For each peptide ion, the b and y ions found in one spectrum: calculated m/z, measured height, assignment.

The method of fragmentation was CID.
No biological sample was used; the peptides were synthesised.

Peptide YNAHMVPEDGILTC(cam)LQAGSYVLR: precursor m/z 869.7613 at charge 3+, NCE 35
278.114 | 36 b2+
288.203 | 554 y2+
319.187 | 61 y5++
349.151 | 108 b3+
383.216 | 126 y7++
387.271 | 1059 y3+
407.189 | 39 b7++
447.246 | 226 y8++
486.210 | 69 b4+
503.788 | 121 y9++
529.224 | 69 b9++
550.335 | 1514 y4+
557.735 | 256 b10++
583.803 | 294 y10++
614.277 | 1254 b11++
617.250 | 275 b5+
634.327 | 688 y11++
637.367 | 1961 y5+
670.819 | 1240 b12++
690.869 | 558 y12++
694.388 | 7646 y6+
716.318 | 1631 b6+
721.343 | 1306 b13++
747.411 | 737 y13++
765.425 | 5375 y7+
775.922 | 1111 y14++
801.358 | 1280 b14++
813.371 | 483 b7+
833.435 | 601 y15++
857.900 | 1474 b15++
893.484 | 3847 y8+
921.929 | 4689 b16++
942.414 | 175 b8+
946.483 | 2885 y17++
957.448 | 9999 b17++
985.959 | 2697 b18++
996.017 | 311 y18++
1006.568 | 1625 y9+
1029.475 | 1537 b19++
1057.441 | 618 b9+
1061.537 | 109 y19++
1111.006 | 2856 b20++
1114.462 | 298 b10+
1160.541 | 3969 b21++
1165.585 | 226 y21++
1166.599 | 1510 y10+
1217.083 | 3012 b22++
1222.607 | 166 y22++
1227.546 | 1035 b11+
1267.646 | 1400 y11+
1340.630 | 906 b12+
1380.730 | 538 y12+
1441.678 | 287 b13+
1493.814 | 56 y13+
1601.709 | 52 b14+
1714.793 | 123 b15+

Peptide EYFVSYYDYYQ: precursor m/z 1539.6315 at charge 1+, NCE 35
440.182 | 17 b3+
473.203 | 31 y3+
539.250 | 226 b4+
626.282 | 110 b5+
751.293 | 511 y5+
789.345 | 933 b6+
914.357 | 354 y6+
952.409 | 1860 b7+
1001.389 | 801 y7+
1067.436 | 2337 b8+
1100.457 | 522 y8+
1230.499 | 8910 b9+
1247.526 | 629 y9+
1393.562 | 9999 b10+

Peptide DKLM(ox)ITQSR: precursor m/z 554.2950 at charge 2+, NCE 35
175.119 | 249 y1+
244.129 | 2322 b2+
246.132 | 8 y4++
262.151 | 997 y2+
309.170 | 36 b5++
357.213 | 3076 b3+
376.192 | 122 y6++
390.210 | 1688 y3+
432.734 | 790 y7++
467.239 | 74 b8++
491.257 | 7084 y4+
496.781 | 9999 y8++
504.249 | 1898 b4+
604.341 | 7167 y5+
617.333 | 1763 b5+
718.380 | 558 b6+
751.377 | 9765 y6+
846.439 | 596 b7+
864.461 | 9706 y7+
933.471 | 309 b8+